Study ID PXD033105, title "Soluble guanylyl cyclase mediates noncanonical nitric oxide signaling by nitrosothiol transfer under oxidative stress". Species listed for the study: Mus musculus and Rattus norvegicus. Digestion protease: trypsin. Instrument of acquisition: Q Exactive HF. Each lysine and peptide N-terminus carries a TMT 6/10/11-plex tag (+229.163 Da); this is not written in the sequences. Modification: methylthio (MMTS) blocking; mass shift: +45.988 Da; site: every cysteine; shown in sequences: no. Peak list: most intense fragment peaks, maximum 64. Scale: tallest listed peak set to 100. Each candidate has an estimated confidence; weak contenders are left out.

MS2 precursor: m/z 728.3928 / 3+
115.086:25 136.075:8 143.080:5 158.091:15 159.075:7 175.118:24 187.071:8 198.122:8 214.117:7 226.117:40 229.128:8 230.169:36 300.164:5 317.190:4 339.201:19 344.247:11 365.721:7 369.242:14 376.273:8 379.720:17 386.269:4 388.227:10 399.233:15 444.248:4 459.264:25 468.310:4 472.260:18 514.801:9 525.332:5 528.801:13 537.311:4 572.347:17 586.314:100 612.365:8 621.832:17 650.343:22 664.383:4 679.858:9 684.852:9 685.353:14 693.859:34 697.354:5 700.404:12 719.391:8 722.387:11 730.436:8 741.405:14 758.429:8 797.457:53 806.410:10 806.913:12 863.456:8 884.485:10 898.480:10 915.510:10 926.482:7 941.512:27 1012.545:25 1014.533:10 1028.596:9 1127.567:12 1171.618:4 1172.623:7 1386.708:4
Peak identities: 115.09 is internal AA-CO | 143.08 is internal AA | 158.09 is y1-NH3 | 159.08 is internal DA-CO | 175.12 is y1 | 187.07 is internal DA | 198.12 is internal PQ-CO | 214.12 is internal AAA | 226.12 is internal PQ | 229.13 is y2-NH3 | 230.17 is tag ion | 300.16 is y3-NH3 | 317.19 is y3 | 339.20 is internal PQL | 379.72 is b5++ | 386.27 is b1 | 388.23 is y4 | 399.23 is y8++ | 459.26 is y5 | 468.31 is b2-NH3 | 472.26 is b8++ | 525.33 is b3-NH3 | 528.80 is b9++ | 572.35 is y6 | 586.31 is b10++ | 612.37 is b4-NH3 | 621.83 is b11++ | 650.34 is b12++ | 684.85 is b13-H2O++ | 685.35 is b13-NH3++ | 693.86 is b13++ | 700.40 is y7 | 722.39 is precursor-H2O+++ | 730.44 is a5 | 741.41 is b5-NH3 | 758.43 is b5 | 797.46 is y8 | 806.41 is b15++ | 806.91 is b15++ M+1 | 884.49 is y9 | 898.48 is b17++ | 926.48 is b8-NH3 | 941.51 is y10 | 1012.55 is y11 | 1127.57 is y12 | 1171.62 is b10 | 1386.71 is b13
Best candidate: RVGSEAGGLDAGSPQLAAAAR, firm, 99%
Molecular formula: C88[13C]4H156N29[15N]O31
Mass error: -4.2 ppm
Matched intensity: 85%
Backbone bonds with an ion: 14 of 20
Protein match: Peptide chain release factor 1-like, mitochondrial (Mtrf1l, Q4V7E5)
Protein positions: 42-62
Organism: Rattus norvegicus